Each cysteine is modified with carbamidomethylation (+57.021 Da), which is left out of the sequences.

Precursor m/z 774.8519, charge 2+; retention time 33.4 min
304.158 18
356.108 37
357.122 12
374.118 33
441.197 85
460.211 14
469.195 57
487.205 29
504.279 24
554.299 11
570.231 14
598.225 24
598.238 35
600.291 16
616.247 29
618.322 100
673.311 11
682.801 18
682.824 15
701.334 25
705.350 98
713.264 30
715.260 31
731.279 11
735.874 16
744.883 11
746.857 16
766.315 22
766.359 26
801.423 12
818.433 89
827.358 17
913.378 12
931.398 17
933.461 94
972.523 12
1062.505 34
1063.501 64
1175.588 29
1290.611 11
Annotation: 304.16 y2 +RE, 504.28 y4 +SI, 618.32 y5 +N, 705.35 y6 +S, 818.43 y7 +L, 933.46 y8 +D, 1062.51 y9 +E, 1175.59 y10 +L, 1290.61 y11 +D, 374.12 b3 +EED, 487.21 b4 +L, 616.25 b5 +E, 731.28 b6 +D, 931.40 b8 +LS, 701.33 b12^2, 801.42 y7-NH3, 356.11 b3-H2O, 469.20 b4-H2O, 598.24 b5-H2O, 713.26 b6-H2O, 913.38 b8-H2O
Leading candidate: EEDLEDLSNSIRE 99%
Modified residues: none | Molecular formula: C62H101N17O29 | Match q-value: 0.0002 | Source protein: Chromosome-partitioning protein ParB (parB, B8GW30) | Precursor neutral mass: 1547.689 Da | Peptide ends: one end was not made by the enzyme

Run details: Organism(s): Caulobacter vibrioides NA1000. Recorded for this sample: strain: NA1000; medium: PYE. Protein digestion was performed with trypsin. The experiment used timsTOF Pro as its mass spectrometer.